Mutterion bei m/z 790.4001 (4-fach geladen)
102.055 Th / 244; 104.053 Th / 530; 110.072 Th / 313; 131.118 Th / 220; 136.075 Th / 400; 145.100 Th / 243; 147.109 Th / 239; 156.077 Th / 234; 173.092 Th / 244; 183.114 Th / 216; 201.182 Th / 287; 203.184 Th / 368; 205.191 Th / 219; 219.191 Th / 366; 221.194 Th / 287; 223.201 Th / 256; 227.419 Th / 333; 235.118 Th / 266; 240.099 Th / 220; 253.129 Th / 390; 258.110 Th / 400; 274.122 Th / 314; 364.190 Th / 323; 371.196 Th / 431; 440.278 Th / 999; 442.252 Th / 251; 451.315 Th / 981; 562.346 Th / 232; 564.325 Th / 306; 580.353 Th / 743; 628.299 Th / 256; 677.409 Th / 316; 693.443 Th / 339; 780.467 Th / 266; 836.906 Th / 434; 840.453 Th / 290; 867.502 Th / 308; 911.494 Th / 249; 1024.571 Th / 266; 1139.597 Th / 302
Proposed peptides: {"(+304.21)-LC(+57.02)YVALDFEQEMATAASSSSLEK(+304.21)": "90%"}
PTMs: an iTRAQ 8-plex tag on the N-terminus, carbamidomethylation on C2 and an iTRAQ 8-plex tag on K23 | Monoisotopic mass: 3157.5773 Da | Matched intensity: 37% | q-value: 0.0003 | Measured neutral mass: 3157.571 Da | Order not fixed by the main ion series: L1-V4, F8-S18
Ions assigned:
| m/z | ion |
|---|---|
| 451.315 | y1+ |
| 580.353 | y2+ |
| 693.443 | y3+ |
| 780.467 | y4+ |
| 867.502 | y5+ |
| 840.453 | b4+ |
| 911.494 | b5+ |
| 1024.571 | b6+ |
| 1139.597 | b7+ |
| 562.346 | y2-H2O+ |
| 102.055 | Imm-E |
| 104.053 | Imm-M |
| 136.075 | Imm-Y |

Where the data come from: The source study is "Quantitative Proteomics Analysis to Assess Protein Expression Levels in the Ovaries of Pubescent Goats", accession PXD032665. The origin of the sample is Capra hircus. Experimental condition: strain: Anhui white goat; material: ovary; itraq mix: prepubertal and pubertal ovaries. The peptides come from proteins digested with trypsin. Run on Q Exactive HF.